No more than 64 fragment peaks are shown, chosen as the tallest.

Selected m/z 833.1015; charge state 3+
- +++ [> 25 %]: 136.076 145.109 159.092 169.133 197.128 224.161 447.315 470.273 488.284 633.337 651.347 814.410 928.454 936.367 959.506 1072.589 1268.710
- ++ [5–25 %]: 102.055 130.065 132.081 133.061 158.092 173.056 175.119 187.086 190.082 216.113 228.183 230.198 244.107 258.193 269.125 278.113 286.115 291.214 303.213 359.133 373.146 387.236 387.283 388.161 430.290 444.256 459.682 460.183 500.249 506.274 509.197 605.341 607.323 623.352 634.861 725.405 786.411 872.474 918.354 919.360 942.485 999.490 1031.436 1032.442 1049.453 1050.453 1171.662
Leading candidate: (itraq4)-LETYYNATEPVISFYDK(itraq4)R, very high
PTMs: an iTRAQ 4-plex tag on the N-terminus and an iTRAQ 4-plex tag on K17 | Theoretical neutral mass: 2496.2780 Da | Explained intensity: 63% | Bond coverage: 15 of 17 | Taxon: Mus musculus | Precursor neutral mass: 2496.283 Da | Order not shown by the fragments: T8-E9, Y15-D16
Peak identities: 102.055 is immonium E, 136.076 is immonium Y, 145.109 is cleaved tag, 158.092 is y1-NH3+, 169.133 is internal PV-CO, 175.119 is y1+, 197.128 is internal PV, 224.161 is y2++, 230.198 is a1+, 258.193 is b1+, 278.113 is internal YN, 387.236 is b2+, 430.290 is y2-NH3+, 447.315 is y2+, 470.273 is b3-H2O+, 488.284 is b3+, 623.352 is a4+, 633.337 is b4-H2O+, 634.861 is y9++, 651.347 is b4+, 725.405 is y4+, 786.411 is a5+, 814.410 is b5+, 872.474 is y5+, 928.454 is b6+, 942.485 is y6-NH3+, 959.506 is y6+, 999.490 is b7+, 1072.589 is y7+, 1171.662 is y8+, 1268.710 is y9+

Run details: Material from Mus musculus was analysed. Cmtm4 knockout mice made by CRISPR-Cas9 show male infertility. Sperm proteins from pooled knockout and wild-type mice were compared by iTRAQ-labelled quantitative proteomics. The sample: material: sperm; itraq mix: Cmtm4 knockout and wild type. Proteolysis was carried out with trypsin. The measurements were made on Q Exactive.